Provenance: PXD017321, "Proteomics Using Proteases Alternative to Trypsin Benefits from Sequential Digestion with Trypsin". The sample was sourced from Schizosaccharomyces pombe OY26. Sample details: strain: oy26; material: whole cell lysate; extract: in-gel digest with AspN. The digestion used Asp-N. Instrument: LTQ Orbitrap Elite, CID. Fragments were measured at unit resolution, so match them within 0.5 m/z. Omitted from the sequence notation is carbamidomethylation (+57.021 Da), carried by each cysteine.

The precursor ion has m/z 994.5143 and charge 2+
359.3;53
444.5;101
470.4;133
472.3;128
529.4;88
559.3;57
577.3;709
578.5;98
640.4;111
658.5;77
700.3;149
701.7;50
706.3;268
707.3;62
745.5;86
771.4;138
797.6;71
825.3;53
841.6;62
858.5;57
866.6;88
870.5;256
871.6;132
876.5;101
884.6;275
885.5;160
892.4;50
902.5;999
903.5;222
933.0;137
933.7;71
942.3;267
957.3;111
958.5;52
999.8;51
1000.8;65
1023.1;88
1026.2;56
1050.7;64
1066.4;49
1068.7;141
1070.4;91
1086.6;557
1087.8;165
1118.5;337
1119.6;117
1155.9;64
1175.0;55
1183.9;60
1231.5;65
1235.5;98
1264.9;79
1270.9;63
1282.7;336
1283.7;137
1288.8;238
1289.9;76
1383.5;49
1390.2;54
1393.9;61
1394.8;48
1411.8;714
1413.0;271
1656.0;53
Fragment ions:
y6	577.3
y7 +E	706.3
y9 +PV	902.5
y11 +ES	1118.5
y12 +L	1231.5
y13 +G	1288.8
b4	470.4
b6 +ET	700.3
b8 +GL	870.5
b10 +ES	1086.6
b12 +PV	1282.7
b13 +E	1411.8
b15 +PF	1656.0
b18²⁺ +GGL	942.3
y6-H2O	559.3
b10-H2O	1068.7
b13-H2O	1393.9
y7+i	707.3
b8+i	871.6
y9+i	903.5
b10+i	1087.8
y11+i	1119.6
b12+i	1283.7
y13+i	1289.9
Interpretation: DLLKETGLESPVEPFGGLS
Chance of being right: 99%
Modified residues: none; Molecular formula: C89H142N20O31; Calculated mass: 1987.0150 Da; Precursor error: -0.5 ppm; Intensity explained: 64%; Cleavages seen: 9 of 18; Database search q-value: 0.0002; Taxon: Schizosaccharomyces pombe; Precursor neutral mass: 1987.014 Da